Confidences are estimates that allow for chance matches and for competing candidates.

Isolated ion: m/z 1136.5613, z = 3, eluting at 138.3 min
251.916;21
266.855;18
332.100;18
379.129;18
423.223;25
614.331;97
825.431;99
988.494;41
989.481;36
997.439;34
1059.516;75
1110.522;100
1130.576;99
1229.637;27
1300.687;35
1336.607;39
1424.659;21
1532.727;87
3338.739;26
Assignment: ASEDRGYAFLPEPVPMSFLAVAAYPNPPC[Carbamidomethyl]IK (90%)
Molecular formula: C157H235N37O44S2
Calculated mass: 3406.6730 Da
Error: -3.2 ppm
Share of listed intensity explained: 83%
Backbone bonds with an ion: 11 of 30
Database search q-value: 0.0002
Neutral mass: 3406.662 Da
Peak assignments: internal-PEPV = 423.223; y5 = 614.331; y7 = 825.431; y8 = 988.494; b9 = 997.439; y9 = 1059.516; b10 = 1110.522; y10 = 1130.576; y11 = 1229.637; y12 = 1300.687; b12 = 1336.607; b14 = 1532.727

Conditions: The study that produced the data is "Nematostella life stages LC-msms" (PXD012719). Source organism: Nematostella vectensis. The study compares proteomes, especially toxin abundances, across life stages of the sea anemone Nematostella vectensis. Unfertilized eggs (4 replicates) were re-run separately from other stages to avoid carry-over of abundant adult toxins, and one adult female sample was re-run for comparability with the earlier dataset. Proteins were cut into peptides with trypsin. Which instrument and fragmentation? Q Exactive and HCD.